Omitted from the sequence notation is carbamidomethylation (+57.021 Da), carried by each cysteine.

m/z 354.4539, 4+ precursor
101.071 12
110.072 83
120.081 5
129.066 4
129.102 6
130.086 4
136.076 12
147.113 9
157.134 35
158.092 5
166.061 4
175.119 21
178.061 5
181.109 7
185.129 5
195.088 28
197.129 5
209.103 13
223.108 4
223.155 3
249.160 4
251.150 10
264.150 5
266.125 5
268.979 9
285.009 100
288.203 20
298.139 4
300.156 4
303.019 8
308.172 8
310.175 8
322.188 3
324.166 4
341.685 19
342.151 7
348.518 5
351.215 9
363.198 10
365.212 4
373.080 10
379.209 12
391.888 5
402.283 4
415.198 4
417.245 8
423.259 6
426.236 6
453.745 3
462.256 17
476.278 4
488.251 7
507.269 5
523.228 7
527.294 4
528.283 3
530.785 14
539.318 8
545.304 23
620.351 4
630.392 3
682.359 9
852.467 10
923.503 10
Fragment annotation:
* 175.119 = y(1) +R
* 288.203 = y(2) +L
* 417.245 = y(3) +E
* 545.304 = y(4) +Q
* 682.359 = y(5) +H
* 341.685 = y(5)^2+
* 852.467 = y(7) +GL
* 923.503 = y(8) +A
* 462.256 = y(8)^2+
* 530.785 = y(9)^2+ +H
* 391.888 = y(10)^3+ +L
* 620.351 = b(7)
* 158.092 = y(1)-NH3
* 527.294 = y(4)-H2O
* 528.283 = y(4)-NH3
* 264.150 = y(4)-H2O^2+
* 453.745 = y(8)-NH3^2+
* 266.125 = internal-HAG
* 308.172 = internal-GLH
* 322.188 = internal-ALH
* 379.209 = internal-LHQ
* 101.071 = immonium Q
* 110.072 = immonium H
Proposed peptide: LGALHAGLHQELR
Chance of being right: 99%
Elemental formula: C62H103N21O17
Theoretical neutral mass: 1413.7841 Da
Error: +1.7 ppm
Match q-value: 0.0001
Protein: Cilia- and flagella-associated protein 206 (CHLRE_04g230340v5, A0A2K3DUY6)
Residues: 341-353
Taxon: Chlamydomonas reinhardtii
Order not shown by the fragments: L1-A3

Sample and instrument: Source organism: Chlamydomonas reinhardtii. Sample conditions: strain: 21gr (CC-1690, mt+); genotype: wild type; material: cilia. Digestion: trypsin. For these measurements the instrument was Q Exactive HF and fragmentation was done by HCD.